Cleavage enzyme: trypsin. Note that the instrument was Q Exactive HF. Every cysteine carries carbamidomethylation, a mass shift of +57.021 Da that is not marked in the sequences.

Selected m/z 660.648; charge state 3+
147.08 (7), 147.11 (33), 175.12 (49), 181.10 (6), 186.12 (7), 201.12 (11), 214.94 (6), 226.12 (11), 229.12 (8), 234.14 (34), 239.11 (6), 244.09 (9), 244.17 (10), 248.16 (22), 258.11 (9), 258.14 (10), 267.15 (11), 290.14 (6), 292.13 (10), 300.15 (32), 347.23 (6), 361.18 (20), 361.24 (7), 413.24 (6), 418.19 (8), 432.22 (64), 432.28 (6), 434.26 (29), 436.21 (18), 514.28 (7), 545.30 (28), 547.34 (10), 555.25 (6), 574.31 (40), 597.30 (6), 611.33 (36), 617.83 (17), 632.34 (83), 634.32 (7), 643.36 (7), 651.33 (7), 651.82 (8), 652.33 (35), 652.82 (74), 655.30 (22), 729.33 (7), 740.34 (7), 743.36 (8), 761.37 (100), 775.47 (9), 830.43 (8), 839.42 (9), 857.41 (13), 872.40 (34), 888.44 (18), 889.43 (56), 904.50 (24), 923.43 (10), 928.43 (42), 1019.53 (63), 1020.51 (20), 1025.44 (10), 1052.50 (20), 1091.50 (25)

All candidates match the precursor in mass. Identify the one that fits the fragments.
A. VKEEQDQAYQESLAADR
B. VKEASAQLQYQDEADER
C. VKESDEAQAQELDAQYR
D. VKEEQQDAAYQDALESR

A, that is, VKEEQDQAYQESLAADR. b and y ion matches: 14 for A, 2 for B, 1 for C and 4 for D.

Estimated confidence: very high, 99%
What each peak is: {"175.12": "y1", "181.10": "y3++", "201.12": "internal SL", "244.09": "internal QD", "258.11": "internal EQ", "258.14": "internal KE", "290.14": "y2", "292.13": "internal YQ", "361.18": "y3", "432.22": "y4", "436.21": "y8-H2O++", "545.30": "y5", "632.34": "y6", "729.33": "b6", "743.36": "y7-H2O", "761.37": "y7", "857.41": "b7", "872.40": "y8-NH3", "889.43": "y8", "928.43": "b8", "1052.50": "y9", "1091.50": "b9"}